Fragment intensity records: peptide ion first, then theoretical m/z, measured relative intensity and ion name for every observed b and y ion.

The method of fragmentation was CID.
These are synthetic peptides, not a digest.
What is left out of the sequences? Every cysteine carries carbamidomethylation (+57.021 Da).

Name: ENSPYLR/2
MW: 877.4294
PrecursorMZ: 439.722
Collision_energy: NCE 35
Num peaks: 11
175.119 35 y1
244.093 9 b2
274.663 37 y4²⁺
288.203 25 y2
318.179 19 y5²⁺
331.125 6 b3
375.201 2 y6²⁺
451.266 21 y3
548.319 100 y4
635.351 24 y5
704.325 2 b6

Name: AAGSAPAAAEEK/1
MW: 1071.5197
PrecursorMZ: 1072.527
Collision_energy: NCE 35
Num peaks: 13
476.235 9 y4
526.262 3 b7
547.272 14 y5
597.299 4 b8
618.309 2 y6
668.336 2 b9
715.362 100 y7
786.399 16 y8
797.379 9 b10
873.431 8 y9
926.421 11 b11
930.453 32 y10
1001.490 2 y11

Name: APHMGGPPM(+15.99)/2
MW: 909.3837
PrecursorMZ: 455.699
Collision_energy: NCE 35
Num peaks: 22
166.053 28 y1
169.097 3 b2
219.102 3 b4²⁺
247.613 43 b5²⁺
263.106 85 y2
276.123 2 b6²⁺
306.156 22 b3
324.650 23 b7²⁺
360.159 78 y3
371.654 26 y7²⁺
373.176 100 b8²⁺
417.180 20 y4
420.181 26 y8²⁺
437.197 52 b4
474.202 24 y5
494.218 15 b5
551.240 48 b6
605.242 26 y6
648.292 75 b7
742.301 5 y7
745.345 32 b8
839.354 1 y8

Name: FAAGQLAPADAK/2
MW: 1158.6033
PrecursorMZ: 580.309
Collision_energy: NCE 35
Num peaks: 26
218.150 10 y2
219.113 18 b2
286.656 2 y6²⁺
290.150 10 b3
333.177 5 y3
343.198 3 y7²⁺
347.171 6 b4
404.214 5 y4
407.227 3 y8²⁺
435.738 3 y9²⁺
471.256 27 y10²⁺
475.230 27 b5
501.267 100 y5
506.775 18 y11²⁺
572.304 94 y6
588.314 23 b6
659.351 47 b7
685.388 73 y7
756.404 6 b8
813.446 19 y8
827.441 8 b9
870.468 31 y9
941.505 42 y10
942.468 37 b10
1012.542 10 y11
1013.505 11 b11

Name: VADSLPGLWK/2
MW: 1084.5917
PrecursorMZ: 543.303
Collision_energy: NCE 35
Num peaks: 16
171.113 6 b2
286.140 8 b3
300.679 2 y5²⁺
333.192 8 y2
373.172 5 b4
458.250 11 y8²⁺
486.256 48 b5
493.769 2 y9²⁺
503.298 2 y4
600.350 100 y5
713.434 11 y6
753.414 5 b8
800.466 14 y7
915.493 60 y8
939.493 4 b9
986.531 7 y9

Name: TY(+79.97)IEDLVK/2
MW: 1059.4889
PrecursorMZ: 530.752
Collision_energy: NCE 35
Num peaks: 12
246.181 4 y2
345.085 64 b2
359.265 15 y3
458.169 13 b3
474.292 15 y4
587.211 6 b4
603.335 26 y5
702.238 13 b5
716.419 100 y6
815.322 7 b6
914.391 6 b7
959.449 13 y7

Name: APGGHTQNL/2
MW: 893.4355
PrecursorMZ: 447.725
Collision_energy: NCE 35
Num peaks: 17
132.102 2 y1
169.097 7 b2
246.145 22 y2
283.140 1 b4
325.156 2 b7²⁺
363.680 4 y7²⁺
374.203 10 y3
382.178 78 b8²⁺
412.206 100 y8²⁺
420.199 14 b5
475.251 7 y4
521.247 7 b6
649.305 35 b7
669.331 1 y6
726.353 29 y7
763.348 14 b8
823.406 1 y8

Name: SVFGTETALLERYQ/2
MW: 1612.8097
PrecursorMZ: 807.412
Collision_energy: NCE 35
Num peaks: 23
310.140 11 y2
466.241 33 y3
595.283 47 y4
621.288 7 b6
640.828 4 y11²⁺
652.846 100 b12²⁺
708.367 40 y5
714.362 40 y12²⁺
722.336 7 b7
734.378 73 b13²⁺
793.373 11 b8
821.452 24 y6
892.489 11 y7
906.457 16 b9
993.536 13 y8
1019.541 20 b10
1122.579 9 y9
1148.583 24 b11
1223.627 4 y10
1280.648 7 y11
1304.684 60 b12
1427.717 2 y12
1467.748 22 b13

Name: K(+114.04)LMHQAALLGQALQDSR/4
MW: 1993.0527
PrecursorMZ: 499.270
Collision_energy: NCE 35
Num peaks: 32
244.138 4 b3²⁺
253.122 4 y4²⁺
262.151 17 y2
298.825 1 b7³⁺
309.664 14 y5²⁺
336.520 1 b8³⁺
345.182 6 y6²⁺
377.178 19 y3
393.222 3 b10³⁺
409.212 2 y7²⁺
412.216 1 b6²⁺
435.908 23 b11³⁺
437.723 3 y8²⁺
447.734 2 b7²⁺
459.587 81 b12³⁺
487.270 9 b3
504.276 2 b8²⁺
505.237 34 y4
539.968 6 b14³⁺
546.951 1 y15³⁺
550.807 1 y10²⁺
560.818 15 b9²⁺
578.310 3 b15³⁺
584.646 1 y16³⁺
589.329 14 b10²⁺
607.321 3 b16³⁺
618.321 19 y5
621.844 2 y12²⁺
653.358 31 b11²⁺
689.358 100 y6
745.419 12 b13²⁺
752.387 1 b5

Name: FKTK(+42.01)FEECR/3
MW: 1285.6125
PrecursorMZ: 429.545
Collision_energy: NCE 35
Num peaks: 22
175.119 13 y1
189.113 24 b3²⁺
232.600 3 y3²⁺
274.166 47 b4²⁺
276.171 38 b2
297.121 7 y4²⁺
335.150 39 y2
347.700 56 b5²⁺
370.655 100 y5²⁺
377.218 5 b3
412.221 86 b6²⁺
455.708 4 y6²⁺
464.192 100 y3
476.742 11 b7²⁺
506.232 78 y7²⁺
547.324 66 b4
556.758 13 b8²⁺
570.279 52 y8²⁺
593.235 70 y4
694.392 20 b5
740.303 44 y5
823.435 3 b6

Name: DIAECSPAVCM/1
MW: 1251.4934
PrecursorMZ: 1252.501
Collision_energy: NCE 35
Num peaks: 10
577.247 36 y5
589.229 1 b5
664.279 11 y6
676.261 5 b6
824.310 8 y7
844.351 12 b8
943.419 100 b9
953.353 7 y8
1024.390 10 y9
1103.450 38 b10

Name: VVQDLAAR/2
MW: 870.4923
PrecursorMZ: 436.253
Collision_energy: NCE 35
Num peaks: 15
175.119 4 y1
199.144 35 b2
246.156 12 y2
317.193 18 y3
327.203 15 b3
337.185 47 y6²⁺
386.719 9 y7²⁺
430.277 6 y4
442.230 2 b4
545.304 35 y5
555.314 8 b5
626.351 7 b6
673.363 100 y6
697.388 3 b7
772.431 3 y7